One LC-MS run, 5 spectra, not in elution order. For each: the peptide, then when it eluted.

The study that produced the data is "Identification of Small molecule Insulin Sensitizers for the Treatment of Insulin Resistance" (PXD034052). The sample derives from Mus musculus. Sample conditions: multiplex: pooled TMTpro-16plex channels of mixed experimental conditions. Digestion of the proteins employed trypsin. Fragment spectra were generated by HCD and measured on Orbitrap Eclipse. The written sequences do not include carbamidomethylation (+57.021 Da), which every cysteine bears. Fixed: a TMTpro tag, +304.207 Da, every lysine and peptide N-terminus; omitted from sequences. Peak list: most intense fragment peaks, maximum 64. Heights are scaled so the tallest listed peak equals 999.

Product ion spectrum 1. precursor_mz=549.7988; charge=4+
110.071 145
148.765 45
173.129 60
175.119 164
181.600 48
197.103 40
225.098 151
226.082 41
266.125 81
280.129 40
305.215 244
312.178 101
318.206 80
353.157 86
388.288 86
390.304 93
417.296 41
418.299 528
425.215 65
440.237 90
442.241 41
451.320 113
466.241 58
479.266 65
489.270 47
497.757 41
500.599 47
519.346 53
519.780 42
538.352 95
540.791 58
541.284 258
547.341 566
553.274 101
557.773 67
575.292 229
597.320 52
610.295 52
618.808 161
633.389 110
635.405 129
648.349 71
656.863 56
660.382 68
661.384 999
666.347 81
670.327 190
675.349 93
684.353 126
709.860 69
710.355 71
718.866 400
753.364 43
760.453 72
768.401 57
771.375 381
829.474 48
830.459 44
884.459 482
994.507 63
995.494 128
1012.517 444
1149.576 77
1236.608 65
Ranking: {"LENVSLSHQLTETQHR": "99%"}
Annotated peaks: imm. H 110.071, y1 175.119, internal SH-CO 197.103, internal SH 225.098, internal HQ 266.125, tag ion 305.215, y2 312.178, internal SHQ 353.157, a1 390.304, b1 418.299, internal SLSH 425.215, y3 440.237, internal LSHQ 466.241, y8-H2O^2 497.757, a2 519.346, y4 541.284, b2 547.341, y9^2 575.292, y10-NH3^2 610.295, y10^2 618.808, a3 633.389, b9-NH3^2 648.349, b9^2 656.863, b3 661.384, y11-H2O^2 666.347, y5 670.327, y11^2 675.349, y12-H2O^2 709.860, y12-NH3^2 710.355, y12^2 718.866, y6-H2O 753.364, b4 760.453, y13^2 768.401, y6 771.375, b5-H2O 829.474, b5-NH3 830.459, y7 884.459, y8-H2O 994.507, y8-NH3 995.494, y8 1012.517, y9 1149.576, y10 1236.608
RT (min): 17.6

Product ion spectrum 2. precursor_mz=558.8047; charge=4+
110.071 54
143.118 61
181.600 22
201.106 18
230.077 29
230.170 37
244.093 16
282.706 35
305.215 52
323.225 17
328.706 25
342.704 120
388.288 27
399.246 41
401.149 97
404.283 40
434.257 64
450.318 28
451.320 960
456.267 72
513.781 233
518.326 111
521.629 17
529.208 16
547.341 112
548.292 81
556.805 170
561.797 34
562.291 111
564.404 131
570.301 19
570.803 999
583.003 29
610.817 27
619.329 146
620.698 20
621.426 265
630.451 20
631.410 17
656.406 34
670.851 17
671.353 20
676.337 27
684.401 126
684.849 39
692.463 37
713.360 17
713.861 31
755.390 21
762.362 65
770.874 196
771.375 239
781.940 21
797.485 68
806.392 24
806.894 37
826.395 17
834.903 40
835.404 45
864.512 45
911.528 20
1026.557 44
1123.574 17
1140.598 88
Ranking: {"ELHLNDNPMGDAGLK": "99%"}
Annotated peaks: imm. H 110.071, internal ND 230.077, internal GDA 244.093, y2^2 282.706, tag ion 305.215, b3^2 342.704, b4^2 399.246, internal PMGD 401.149, b1 434.257, y1 451.320, b5^2 456.267, b6^2 513.781, internal PMGDAG 529.208, b2 547.341, b7-H2O^2 561.797, b7-NH3^2 562.291, y2 564.404, b7^2 570.803, b8-NH3^2 610.817, b8^2 619.329, y3 621.426, a3 656.406, b9-NH3^2 676.337, b3 684.401, b9^2 684.849, y4 692.463, b10^2 713.360, b11-NH3^2 762.362, b11^2 770.874, b11^2 iso1 771.375, b4 797.485, b12^2 806.392, b12^2 iso1 806.894, b13-NH3^2 826.395, b13^2 834.903, b13^2 iso1 835.404, y6 864.512, b5 911.528, b6 1026.557, b7-NH3 1123.574, b7 1140.598
RT (min): 36.1

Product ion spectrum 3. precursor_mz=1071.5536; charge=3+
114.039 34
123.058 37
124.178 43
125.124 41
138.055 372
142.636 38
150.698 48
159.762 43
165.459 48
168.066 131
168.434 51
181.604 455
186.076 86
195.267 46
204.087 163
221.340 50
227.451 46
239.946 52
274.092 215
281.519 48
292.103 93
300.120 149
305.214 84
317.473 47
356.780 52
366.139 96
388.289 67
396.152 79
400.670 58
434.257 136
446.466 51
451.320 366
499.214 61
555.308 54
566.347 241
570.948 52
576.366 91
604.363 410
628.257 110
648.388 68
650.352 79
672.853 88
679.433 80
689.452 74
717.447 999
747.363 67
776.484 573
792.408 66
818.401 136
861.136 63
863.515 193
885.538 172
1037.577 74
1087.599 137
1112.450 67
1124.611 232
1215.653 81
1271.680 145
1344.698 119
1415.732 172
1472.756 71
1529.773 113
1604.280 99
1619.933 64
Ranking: {"EGLLPASDQEAGGPSDIFSSSSPLDK": "99%"}
Annotated peaks: internal PSD 300.120, tag ion 305.214, b1 434.257, y1 451.320, internal PASDQ 499.214, y2 566.347, a3 576.366, b3 604.363, internal PASDQE 628.257, y3 679.433, a4 689.452, b4 717.447, y4 776.484, y5 863.515, b6 885.538, y7 1037.577, b8 1087.599, y8 1124.611, b9 1215.653, y9 1271.680, b10 1344.698, b11 1415.732, b12 1472.756, b13 1529.773
RT (min): 63.7

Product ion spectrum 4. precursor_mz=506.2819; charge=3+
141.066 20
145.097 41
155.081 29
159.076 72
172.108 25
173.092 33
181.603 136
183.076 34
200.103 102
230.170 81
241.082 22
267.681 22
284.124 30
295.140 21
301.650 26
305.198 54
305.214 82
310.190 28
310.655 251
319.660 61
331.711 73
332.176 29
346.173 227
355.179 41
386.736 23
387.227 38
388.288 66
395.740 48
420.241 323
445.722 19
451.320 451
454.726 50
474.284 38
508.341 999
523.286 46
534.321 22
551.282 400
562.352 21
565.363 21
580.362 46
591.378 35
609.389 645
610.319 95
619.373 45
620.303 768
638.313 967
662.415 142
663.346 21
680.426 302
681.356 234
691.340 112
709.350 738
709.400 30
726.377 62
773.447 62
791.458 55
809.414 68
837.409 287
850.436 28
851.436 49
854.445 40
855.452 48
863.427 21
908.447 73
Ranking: {"DMSAQATGK": "99%"}
Annotated peaks: internal SA-H2O 141.066, internal AT-CO 145.097, internal AT-H2O 155.081, internal SA 159.076, internal AQ-CO 172.108, internal AT 173.092, internal AQ 200.103, y3^2 305.198, tag ion 305.214, y4-H2O^2 331.711, y5-H2O^2 395.740, b1 420.241, y1 451.320, y2 508.341, a2 523.286, b2 551.282, y3-H2O 591.378, y3 609.389, a3 610.319, b3-H2O 620.303, b3 638.313, y4-H2O 662.415, y4 680.426, a4 681.356, b4-H2O 691.340, b4 709.350, y5-NH3 791.458, a5 809.414, b5 837.409, b6 908.447
RT (min): 8.1

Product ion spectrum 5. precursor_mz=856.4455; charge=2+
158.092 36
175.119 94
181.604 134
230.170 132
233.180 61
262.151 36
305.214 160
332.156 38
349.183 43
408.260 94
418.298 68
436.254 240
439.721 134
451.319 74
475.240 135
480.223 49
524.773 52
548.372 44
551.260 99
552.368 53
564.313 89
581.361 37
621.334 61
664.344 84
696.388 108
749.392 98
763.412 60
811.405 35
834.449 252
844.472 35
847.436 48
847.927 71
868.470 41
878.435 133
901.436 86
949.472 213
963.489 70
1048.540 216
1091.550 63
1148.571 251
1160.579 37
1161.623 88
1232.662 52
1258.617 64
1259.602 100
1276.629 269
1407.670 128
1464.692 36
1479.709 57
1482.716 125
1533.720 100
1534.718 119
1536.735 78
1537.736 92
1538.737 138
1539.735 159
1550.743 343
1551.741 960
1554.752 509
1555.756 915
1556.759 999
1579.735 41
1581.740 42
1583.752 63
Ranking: {"MQGQEAVLAMSSR": "99%"}
Annotated peaks: y1-NH3 158.092, y1 175.119, y2 262.151, tag ion 305.214, y3-NH3 332.156, y3 349.183, a1 408.260, b1 436.254, y4 480.223, y5 551.260, b2 564.313, b3 621.334, y6 664.344, b4 749.392, y7 763.412, y8 834.449, p-H2O^2 847.436, p-NH3^2 847.927, b5 878.435, b6 949.472, y9 963.489, b7 1048.540, y10 1091.550, y11 1148.571, b8 1161.623, b9 1232.662, y12-H2O 1258.617, y12-NH3 1259.602, y12 1276.629
RT (min): 22.0